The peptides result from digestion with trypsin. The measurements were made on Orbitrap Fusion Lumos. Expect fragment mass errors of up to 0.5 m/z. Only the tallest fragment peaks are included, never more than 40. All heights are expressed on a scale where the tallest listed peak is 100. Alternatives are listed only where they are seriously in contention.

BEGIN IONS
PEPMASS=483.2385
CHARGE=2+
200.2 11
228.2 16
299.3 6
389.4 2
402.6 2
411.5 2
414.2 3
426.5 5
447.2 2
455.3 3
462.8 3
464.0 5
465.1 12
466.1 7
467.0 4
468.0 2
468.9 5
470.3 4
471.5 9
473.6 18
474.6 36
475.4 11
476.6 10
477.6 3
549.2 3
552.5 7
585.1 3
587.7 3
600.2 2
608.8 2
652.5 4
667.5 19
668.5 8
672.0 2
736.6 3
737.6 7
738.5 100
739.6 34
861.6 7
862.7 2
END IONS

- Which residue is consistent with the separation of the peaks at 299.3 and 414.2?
  The gap is 114.9, which matches aspartate (D), residue mass 115.0.

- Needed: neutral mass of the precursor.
  Taking the proton mass 1.00728 off the m/z and then multiplying by 2 gives 964.462 Da.

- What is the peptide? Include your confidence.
  NLADYNQK
Probability: 0.98

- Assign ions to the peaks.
  y6 (738.5), parent-H2O^2 (474.6), y6 iso1 (739.6), y5 (667.5), b2 (228.2), a2 (200.2), y5 iso1 (668.5), y4 (552.5), b3 (299.3), y7^2 (426.5), b4 (414.2), y3 (389.4)

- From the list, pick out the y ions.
  y3, y4, y5, y6 and y7.

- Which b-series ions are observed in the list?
  b2, b3 and b4.

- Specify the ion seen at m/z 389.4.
  What appears at m/z 389.4 is y3, namely the last 3 residues (NQK), charge 1+.